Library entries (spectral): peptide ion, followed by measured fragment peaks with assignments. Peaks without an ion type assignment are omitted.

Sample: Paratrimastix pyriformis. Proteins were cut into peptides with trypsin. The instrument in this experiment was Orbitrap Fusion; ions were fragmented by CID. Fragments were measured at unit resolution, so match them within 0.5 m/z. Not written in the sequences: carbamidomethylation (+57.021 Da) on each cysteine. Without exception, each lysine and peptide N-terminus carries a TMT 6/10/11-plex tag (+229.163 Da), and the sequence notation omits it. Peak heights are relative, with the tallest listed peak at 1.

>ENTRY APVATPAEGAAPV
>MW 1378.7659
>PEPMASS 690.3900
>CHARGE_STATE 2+
215.21[0.35] [y2]
286.26[0.06] [y3]
543.26[0.09] [y6]
568.60[0.03] [b4]
669.30[0.11] [b5]
670.26[0.02] [b5 isotope]
681.24[0.10] [precursor-H2O^2+]
837.71[0.12] [b7]
966.46[0.02] [b8]
1094.73[0.11] [b10]
1165.74[1.00] [b11]
END
Confidence in the match: 0.99

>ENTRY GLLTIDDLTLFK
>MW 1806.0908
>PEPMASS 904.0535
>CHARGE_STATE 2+
376.30[0.67] [y1]
400.28[0.23] [b2]
513.16[0.20] [b3]
523.21[0.42] [y2]
596.33[0.27] [b4-H2O]
614.25[0.39] [b4]
636.34[0.27] [y3]
727.51[0.13] [b5]
737.49[0.20] [y4]
842.40[0.76] [b6]
850.60[1.00] [y5]
895.09[0.47] [precursor-H2O^2+]
957.58[0.77] [b7]
965.47[0.69] [y6]
1070.79[0.19] [b8]
1080.54[0.34] [y7]
1153.72[0.19] [b9-H2O]
1171.75[0.36] [b9]
1193.80[0.17] [y8]
1284.87[0.15] [b10]
1294.89[0.33] [y9]
1407.97[0.26] [y10]
1431.91[0.20] [b11]
END
Confidence in the match: 0.99